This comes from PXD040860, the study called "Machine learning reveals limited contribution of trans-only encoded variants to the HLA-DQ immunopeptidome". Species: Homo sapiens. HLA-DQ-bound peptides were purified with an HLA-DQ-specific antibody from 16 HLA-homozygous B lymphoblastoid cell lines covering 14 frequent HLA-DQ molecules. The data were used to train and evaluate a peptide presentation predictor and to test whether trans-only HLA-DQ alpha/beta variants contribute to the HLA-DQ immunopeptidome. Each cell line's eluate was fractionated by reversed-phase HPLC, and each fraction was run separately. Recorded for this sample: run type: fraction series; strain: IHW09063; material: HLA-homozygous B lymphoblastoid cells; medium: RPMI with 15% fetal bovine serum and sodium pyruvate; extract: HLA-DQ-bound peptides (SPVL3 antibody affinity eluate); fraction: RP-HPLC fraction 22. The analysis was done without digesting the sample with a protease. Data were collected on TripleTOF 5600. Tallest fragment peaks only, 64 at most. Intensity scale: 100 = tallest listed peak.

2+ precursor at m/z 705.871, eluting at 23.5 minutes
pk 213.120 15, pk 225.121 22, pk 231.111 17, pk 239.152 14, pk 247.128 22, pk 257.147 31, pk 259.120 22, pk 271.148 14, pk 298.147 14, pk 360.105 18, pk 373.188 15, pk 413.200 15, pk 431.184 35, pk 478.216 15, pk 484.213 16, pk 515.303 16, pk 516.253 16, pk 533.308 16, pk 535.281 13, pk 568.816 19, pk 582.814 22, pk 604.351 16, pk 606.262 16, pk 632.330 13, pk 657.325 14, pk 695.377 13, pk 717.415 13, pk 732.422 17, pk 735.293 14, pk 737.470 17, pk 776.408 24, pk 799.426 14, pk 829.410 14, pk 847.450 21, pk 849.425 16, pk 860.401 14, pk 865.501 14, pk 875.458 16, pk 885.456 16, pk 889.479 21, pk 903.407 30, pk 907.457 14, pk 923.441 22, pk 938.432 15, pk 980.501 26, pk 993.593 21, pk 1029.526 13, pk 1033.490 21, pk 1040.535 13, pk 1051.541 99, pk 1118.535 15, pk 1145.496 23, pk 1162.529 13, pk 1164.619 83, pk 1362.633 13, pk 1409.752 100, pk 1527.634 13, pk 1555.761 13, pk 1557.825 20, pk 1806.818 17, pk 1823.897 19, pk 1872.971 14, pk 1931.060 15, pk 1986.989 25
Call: IAGKYAQDFGLVE
Match probability: 0.99
Modifications: none | Formula: C65H99N15O20 | Bond coverage: 7 of 12 | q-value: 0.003 | Protein: Dipeptidyl peptidase 1 (CTSC, P53634) | Location: 306-318 | Taxon: Homo sapiens | Measured neutral mass: 1409.727 Da
Identified fragments: y2 247.128, b5-H2O 515.303, b5 533.308, b11++ 582.814, b6 604.351, b12++ 632.330, b7 732.422, b8-H2O 829.410, b8 847.450, y8-H2O 860.401, b10-H2O 1033.490, b10 1051.541, b11 1164.619